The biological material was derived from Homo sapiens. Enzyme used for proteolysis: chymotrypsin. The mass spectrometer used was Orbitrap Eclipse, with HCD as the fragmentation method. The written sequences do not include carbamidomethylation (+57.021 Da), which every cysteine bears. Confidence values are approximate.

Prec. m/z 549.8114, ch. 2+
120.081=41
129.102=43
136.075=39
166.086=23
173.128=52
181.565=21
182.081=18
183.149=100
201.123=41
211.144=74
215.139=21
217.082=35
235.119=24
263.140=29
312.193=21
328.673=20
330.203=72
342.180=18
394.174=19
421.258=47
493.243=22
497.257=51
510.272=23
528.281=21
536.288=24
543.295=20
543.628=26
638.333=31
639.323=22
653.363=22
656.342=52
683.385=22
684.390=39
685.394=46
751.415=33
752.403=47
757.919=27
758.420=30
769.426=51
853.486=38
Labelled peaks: y_3 (330.20), b_3 (342.18), b_5 (528.28), b_6 (656.34), b_7 (769.43), y_2-H2O (215.14), y_3-H2O (312.19), b_5-H2O (510.27), b_6-H2O (638.33), b_7-H2O (751.42), b_7-NH3 (752.40)
Candidates:
- QNVSVQLPIT, high
PTMs: none; Elemental formula: C48H83N13O16; Calculated mass: 1097.6081 Da; Precursor mass error: +0.2 ppm; Protein's organism: Homo sapiens; Measured neutral mass: 1097.608 Da; Specificity: one end was not made by the enzyme; Order taken from the database: Q1-V3, S4-V5, P8-T10